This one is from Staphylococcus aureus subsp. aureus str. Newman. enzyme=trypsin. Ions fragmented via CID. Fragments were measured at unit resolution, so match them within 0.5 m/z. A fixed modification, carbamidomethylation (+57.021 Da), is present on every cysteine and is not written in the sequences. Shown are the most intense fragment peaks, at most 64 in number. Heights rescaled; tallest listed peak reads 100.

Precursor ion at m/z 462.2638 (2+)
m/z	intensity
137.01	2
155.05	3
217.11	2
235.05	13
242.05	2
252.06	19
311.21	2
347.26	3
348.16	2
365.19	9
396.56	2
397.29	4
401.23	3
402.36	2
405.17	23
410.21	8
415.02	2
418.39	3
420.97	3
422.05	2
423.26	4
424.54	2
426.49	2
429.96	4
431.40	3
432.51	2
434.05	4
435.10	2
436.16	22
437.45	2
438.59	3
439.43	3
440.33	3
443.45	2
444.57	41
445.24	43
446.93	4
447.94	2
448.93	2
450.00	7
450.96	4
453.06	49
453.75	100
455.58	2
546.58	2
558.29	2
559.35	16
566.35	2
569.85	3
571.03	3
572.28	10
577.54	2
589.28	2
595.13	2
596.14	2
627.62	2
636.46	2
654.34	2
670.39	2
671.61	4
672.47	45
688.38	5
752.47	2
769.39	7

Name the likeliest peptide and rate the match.
1. NHLTFGVK[Label:13C(6)15N(2)] [99%]

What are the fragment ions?
453.06 -> prec-H2O++, 672.47 -> y6, 405.17 -> y7++, 252.06 -> b2, 559.35 -> y5, 235.05 -> b2-NH3, 365.19 -> b3, 769.39 -> b7, 155.05 -> y1, 347.26 -> b3-H2O, 670.39 -> b6, 311.21 -> y3

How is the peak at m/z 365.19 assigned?
m/z 365.19 is due to b3, that is, the first 3 residues (NHL), charge 1+.

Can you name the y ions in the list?
y1, y3, y5, y6 and y7.

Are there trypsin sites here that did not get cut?
None were missed.

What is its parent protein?
nitric oxide dioxygenase (NWMN_0175, A0A0H3K6G1), residues 210 to 217.